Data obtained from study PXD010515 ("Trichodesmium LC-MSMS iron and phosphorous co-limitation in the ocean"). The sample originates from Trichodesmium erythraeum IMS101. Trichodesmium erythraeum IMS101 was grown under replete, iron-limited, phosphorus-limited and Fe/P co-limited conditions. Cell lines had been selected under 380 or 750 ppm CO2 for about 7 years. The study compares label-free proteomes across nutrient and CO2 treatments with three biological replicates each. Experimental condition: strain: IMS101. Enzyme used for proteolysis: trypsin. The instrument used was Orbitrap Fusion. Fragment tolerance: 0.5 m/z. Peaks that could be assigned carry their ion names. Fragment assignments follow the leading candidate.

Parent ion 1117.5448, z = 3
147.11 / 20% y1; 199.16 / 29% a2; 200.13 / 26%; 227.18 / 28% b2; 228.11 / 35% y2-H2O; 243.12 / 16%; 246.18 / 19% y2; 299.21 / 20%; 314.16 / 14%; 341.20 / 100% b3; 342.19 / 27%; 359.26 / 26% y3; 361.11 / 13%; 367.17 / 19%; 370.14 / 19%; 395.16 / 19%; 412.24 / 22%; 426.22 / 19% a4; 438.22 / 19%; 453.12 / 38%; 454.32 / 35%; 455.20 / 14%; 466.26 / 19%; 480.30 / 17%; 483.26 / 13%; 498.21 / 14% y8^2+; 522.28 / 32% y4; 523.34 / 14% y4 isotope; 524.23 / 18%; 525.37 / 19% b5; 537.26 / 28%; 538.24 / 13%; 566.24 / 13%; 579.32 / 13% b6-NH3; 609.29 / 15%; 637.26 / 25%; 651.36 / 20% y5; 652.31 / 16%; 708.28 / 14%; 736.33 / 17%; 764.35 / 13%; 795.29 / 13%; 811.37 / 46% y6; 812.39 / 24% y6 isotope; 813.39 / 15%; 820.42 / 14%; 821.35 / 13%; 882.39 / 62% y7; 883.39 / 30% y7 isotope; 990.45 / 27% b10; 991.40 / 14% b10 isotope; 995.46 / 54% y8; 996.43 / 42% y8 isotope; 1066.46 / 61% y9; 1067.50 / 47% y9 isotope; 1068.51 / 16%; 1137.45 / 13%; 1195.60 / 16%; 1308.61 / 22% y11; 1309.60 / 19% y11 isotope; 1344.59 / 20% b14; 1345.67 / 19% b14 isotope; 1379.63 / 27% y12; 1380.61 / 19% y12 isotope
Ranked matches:
* LINLAAAEGHPSAVM[Oxidation]DMSFANQALAC[Carbamidomethyl]EYLVK [about even]
* LINLAAAEGHPSAVMDM[Oxidation]SFANQALAC[Carbamidomethyl]EYLVK [about even]
These differ only in where the modification sits.
From protein: Adenosylhomocysteinase (ahcY, Q111K6) | Location: 345-375 | Measured neutral mass: 3349.613 Da